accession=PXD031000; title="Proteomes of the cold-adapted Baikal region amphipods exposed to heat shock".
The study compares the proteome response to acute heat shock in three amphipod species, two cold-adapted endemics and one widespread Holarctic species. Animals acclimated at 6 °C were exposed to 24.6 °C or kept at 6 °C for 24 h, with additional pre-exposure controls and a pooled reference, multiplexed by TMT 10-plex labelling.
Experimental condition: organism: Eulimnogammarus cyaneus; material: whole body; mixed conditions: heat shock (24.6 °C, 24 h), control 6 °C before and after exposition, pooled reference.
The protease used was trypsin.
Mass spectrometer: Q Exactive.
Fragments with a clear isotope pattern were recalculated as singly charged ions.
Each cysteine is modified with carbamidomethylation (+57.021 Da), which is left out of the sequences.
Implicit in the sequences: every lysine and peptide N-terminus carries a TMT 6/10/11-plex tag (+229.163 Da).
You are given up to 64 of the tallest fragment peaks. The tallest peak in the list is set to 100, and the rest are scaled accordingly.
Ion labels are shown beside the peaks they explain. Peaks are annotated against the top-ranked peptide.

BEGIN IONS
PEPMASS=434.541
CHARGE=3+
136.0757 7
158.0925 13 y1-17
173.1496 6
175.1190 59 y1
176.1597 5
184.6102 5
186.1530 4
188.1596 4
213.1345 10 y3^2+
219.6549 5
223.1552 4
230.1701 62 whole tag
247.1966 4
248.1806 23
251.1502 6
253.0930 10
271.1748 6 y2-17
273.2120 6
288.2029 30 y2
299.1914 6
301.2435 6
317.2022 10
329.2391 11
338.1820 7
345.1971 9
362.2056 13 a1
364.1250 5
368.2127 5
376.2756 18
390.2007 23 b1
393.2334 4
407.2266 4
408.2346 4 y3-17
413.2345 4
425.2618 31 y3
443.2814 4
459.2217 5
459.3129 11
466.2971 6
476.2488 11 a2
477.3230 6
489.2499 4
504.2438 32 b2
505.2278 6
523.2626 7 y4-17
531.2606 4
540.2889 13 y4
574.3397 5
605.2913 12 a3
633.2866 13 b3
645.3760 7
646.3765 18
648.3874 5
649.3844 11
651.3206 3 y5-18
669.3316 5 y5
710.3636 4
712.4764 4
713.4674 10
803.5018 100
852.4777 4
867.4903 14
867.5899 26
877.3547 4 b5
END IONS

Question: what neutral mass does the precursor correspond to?
It comes to 1300.601 Da, via (m/z − 1.00728) × 3.

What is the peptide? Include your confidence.
CNEEDHLR
P(correct): 95%
Close rivals: CNEEDHIR, 5%
These differ only by I and L, which have the same mass.

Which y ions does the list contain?
y1, y2, y3, y4 and y5.